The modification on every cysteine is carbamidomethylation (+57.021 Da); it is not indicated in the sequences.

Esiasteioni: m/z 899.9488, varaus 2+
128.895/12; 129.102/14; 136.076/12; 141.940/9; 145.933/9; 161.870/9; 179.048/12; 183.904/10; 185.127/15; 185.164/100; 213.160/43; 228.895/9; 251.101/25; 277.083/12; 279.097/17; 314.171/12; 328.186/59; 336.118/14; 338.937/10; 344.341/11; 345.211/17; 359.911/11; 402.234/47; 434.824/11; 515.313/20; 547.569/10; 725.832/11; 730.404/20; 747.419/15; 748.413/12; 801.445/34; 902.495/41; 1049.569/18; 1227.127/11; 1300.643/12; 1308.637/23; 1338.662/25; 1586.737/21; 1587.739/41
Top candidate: IVDYGDSFTASQLGPTK
ID confidence: confident
Alternative assignments: none
Mods: none; Chemical formula: C80H123N19O28; Calculated mass: 1797.8785 Da; Mass error: +2.5 ppm; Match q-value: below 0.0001; Measured neutral mass: 1797.883 Da
Explained peaks:
  345.211 y3
  402.234 y4
  515.313 y5
  730.404 y7
  801.445 y8
  902.495 y9
  1049.569 y10
  1308.637 y13
  1586.737 y15
  213.160 b2
  328.186 b3
  129.102 y1-H2O
  185.164 a2
  251.101 internal-DY-CO
  279.097 internal-DY
  336.118 internal-DYG
  136.076 imm Y

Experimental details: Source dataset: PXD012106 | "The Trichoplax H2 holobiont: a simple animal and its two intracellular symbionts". Species: Trichoplax sp. H2. Sample conditions: material: whole animals. Digested with trypsin. Instrument and fragmentation method: Q Exactive, HCD.